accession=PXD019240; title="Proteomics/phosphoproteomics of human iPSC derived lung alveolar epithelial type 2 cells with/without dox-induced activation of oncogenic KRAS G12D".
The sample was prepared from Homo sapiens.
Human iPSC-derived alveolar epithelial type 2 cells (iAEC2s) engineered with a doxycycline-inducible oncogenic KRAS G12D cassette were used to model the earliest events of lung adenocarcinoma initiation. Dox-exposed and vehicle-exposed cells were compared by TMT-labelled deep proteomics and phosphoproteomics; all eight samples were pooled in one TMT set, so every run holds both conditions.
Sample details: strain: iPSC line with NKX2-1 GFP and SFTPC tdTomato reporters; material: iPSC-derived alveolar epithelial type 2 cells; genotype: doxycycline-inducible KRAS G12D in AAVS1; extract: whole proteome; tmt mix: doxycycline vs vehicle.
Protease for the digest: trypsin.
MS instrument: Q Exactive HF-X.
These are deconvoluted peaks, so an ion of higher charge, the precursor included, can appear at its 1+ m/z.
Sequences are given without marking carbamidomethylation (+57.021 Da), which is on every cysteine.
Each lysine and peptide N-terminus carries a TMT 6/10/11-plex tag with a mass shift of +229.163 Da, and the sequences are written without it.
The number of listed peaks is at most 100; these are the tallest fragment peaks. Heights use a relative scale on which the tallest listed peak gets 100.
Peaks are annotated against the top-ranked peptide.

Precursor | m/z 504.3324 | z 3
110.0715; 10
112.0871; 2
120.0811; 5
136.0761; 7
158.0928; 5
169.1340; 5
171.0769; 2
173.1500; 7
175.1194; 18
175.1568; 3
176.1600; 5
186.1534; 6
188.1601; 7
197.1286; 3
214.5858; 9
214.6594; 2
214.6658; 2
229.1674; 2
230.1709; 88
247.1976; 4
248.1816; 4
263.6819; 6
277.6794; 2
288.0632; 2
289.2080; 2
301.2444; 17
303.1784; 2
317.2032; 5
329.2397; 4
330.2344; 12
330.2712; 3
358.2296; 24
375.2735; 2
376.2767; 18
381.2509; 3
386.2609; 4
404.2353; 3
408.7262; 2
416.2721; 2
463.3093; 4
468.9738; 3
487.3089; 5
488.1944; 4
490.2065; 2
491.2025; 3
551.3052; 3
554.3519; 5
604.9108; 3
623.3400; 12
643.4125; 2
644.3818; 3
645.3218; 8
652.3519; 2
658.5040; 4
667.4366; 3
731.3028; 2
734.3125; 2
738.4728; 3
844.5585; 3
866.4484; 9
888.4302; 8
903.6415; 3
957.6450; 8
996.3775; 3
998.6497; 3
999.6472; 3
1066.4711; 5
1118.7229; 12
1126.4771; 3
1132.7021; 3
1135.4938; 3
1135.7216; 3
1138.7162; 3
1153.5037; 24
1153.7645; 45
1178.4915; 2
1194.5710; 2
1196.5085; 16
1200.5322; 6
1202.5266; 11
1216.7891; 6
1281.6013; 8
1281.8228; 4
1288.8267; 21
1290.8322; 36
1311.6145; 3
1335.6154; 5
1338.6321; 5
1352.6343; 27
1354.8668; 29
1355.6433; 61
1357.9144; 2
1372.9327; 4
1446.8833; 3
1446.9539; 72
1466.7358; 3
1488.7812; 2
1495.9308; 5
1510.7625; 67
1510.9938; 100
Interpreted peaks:
112.0871 R-NH3 immonium
158.0928 y1-NH3
175.1194 y1
230.1709 whole tag
303.1784 y3
330.2344 a1
358.2296 b1
554.3519 b3
604.9108 b7²⁺
643.4125 y4-NH3
667.4366 b4
738.4728 b5
844.5585 y6
957.6450 y7
1153.7645 y9
1510.9938 precursor
Peptide call: QPVLAIKGAR - probable, 90%
Modifications: only the fixed ones; Chemical formula: C63[13C]8H125N17[15N]2O16; Calculated mass: 1509.9761 Da; Error: -0.5 ppm; From protein: Replication protein A 70 kDa DNA-binding subunit (RPA1, P27694); Protein positions: 373-382; Protein's organism: Homo sapiens; Neutral mass: 1509.975 Da